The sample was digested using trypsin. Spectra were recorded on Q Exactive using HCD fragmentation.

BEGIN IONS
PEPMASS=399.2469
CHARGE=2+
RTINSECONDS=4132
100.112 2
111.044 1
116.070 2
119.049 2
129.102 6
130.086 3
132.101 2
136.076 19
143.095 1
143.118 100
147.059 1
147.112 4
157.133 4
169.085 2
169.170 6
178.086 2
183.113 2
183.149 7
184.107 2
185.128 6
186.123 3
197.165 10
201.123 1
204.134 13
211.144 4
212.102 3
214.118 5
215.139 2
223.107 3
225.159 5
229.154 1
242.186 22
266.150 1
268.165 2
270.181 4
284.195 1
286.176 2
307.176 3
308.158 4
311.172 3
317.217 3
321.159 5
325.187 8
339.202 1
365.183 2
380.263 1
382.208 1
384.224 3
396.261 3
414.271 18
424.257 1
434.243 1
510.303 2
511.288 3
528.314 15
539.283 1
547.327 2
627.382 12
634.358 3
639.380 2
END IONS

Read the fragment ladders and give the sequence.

A precursor at m/z 399.2469 with charge 2+ means a neutral mass of 796.479 Da.

y series read C-terminus first; origin at water plus a proton (19.018):
y1 147.112: +128.094 = K
y2 204.134: +57.022 = G
y3 317.217: +113.083 = L/I
y4 414.271: +97.054 = P
y5 528.314: +114.043 = N
y6 627.382: +99.068 = V
The whole peptide (MH+) lies 170.10 above the last y ion, matching L/I with the terminal +57.02

Reading from the N-terminal end, the b series starts at a proton (1.007):
b2 270.181: +269.174 = a gap (could be L/I + R, in either order)
b3 384.224: +114.043 = N

For the matched peptide, [+57.0215]-IVNPIGK, the calculated mass is 796.481 Da. Telling L from I takes more than these masses.

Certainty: very likely
Ion assignments: [(129.102, "y(1)-H2O"), (130.086, "y(1)-NH3"), (143.118, "a(1)"), (147.112, "y(1)"), (183.149, "int(PI-CO)"), (184.107, "int(NP-CO)"), (186.123, "y(2)-H2O"), (204.134, "y(2)"), (211.144, "int(PI)"), (212.102, "int(NP)"), (214.118, "int(VN)"), (242.186, "a(2)"), (268.165, "int(PIG)"), (270.181, "b(2)"), (311.172, "int(VNP)"), (317.217, "y(3)"), (325.187, "int(NPI)"), (382.208, "int(NPIG)"), (384.224, "b(3)"), (396.261, "y(4)-H2O"), (414.271, "y(4)"), (424.257, "int(VNPI)"), (511.288, "y(5)-NH3"), (528.314, "y(5)"), (627.382, "y(6)"), (634.358, "b(6)-NH3")]